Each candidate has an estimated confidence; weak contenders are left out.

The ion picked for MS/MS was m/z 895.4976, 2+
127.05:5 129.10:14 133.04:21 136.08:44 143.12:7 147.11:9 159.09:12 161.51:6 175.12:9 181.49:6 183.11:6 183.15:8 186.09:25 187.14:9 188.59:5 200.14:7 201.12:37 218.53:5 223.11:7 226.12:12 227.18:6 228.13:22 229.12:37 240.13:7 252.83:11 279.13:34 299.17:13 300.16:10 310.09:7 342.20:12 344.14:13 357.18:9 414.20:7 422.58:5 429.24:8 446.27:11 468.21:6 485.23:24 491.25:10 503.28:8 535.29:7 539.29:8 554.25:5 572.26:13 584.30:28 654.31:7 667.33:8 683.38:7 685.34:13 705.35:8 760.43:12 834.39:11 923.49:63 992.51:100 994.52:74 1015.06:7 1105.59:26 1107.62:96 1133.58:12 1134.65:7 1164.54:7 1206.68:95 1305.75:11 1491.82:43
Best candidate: NALDAVVLAYNSISALR [confident, 99%]
Modified residues: none
Mass error: +4.0 ppm
Matched intensity: 56%
Backbone bonds with an ion: 11 of 16
Species: Nematostella vectensis
Order taken from the database: N1-A2, N11-I13, S14-L16
Ion assignments:
ion	m/z
y1	175.12
y4	446.27
y7	760.43
y8	923.49
y9	994.52
y10	1107.62
y11	1206.68
y12	1305.75
y14	1491.82
b2	186.09
b3	299.17
b4	414.20
b5	485.23
b6	584.30
b7	683.38
b5-NH3	468.21
SI-H2O internal	183.11
SI internal	201.12
LD internal	229.12
ALD internal	300.16
immonium Y	136.08

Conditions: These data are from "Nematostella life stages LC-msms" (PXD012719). The sample material stems from Nematostella vectensis. For digestion, trypsin was used. Recorded on Q Exactive. Where isotope peaks gave a fragment's charge, it was converted to its singly charged m/z.